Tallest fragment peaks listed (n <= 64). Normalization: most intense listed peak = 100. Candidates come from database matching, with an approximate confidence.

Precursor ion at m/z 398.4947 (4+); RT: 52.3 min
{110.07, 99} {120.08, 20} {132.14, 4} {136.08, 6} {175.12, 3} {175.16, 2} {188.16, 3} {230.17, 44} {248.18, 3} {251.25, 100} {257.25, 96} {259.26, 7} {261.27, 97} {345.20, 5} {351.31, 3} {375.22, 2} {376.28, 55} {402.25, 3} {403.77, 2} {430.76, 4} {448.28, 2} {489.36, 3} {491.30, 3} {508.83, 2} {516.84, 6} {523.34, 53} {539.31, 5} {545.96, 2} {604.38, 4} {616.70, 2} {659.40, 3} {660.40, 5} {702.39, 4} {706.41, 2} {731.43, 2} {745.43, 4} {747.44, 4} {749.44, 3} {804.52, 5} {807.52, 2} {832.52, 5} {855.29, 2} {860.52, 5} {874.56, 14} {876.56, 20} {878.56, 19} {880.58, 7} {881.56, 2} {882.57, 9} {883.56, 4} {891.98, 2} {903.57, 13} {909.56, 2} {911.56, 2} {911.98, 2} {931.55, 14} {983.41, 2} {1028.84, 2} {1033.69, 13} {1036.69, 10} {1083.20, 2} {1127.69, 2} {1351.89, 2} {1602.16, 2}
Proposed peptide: [TMT6plex]-DK[TMT6plex]ASAHFK[TMT6plex] [99%]
Mods: a TMT 6/10/11-plex tag on the N-terminus, a TMT 6/10/11-plex tag on K2 and a TMT 6/10/11-plex tag on K8 | Calculated monoisotopic mass: 1589.9498 Da | Intensity explained: 39% | Stretches of unproven order: K2-S4
What each peak is: 110.07 imm. H, 120.08 imm. F, 230.17 tag ion, 345.20 b1, 376.28 y1, 430.76 b4++, 523.34 y2, 660.40 y3, 731.43 y4, 832.52 a4, 860.52 b4, 903.57 a5, 931.55 b5

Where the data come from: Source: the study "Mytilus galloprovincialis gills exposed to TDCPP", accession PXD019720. Organism: Mytilus galloprovincialis. The proteins were cleaved with trypsin. Acquisition instrument: LTQ Orbitrap Elite.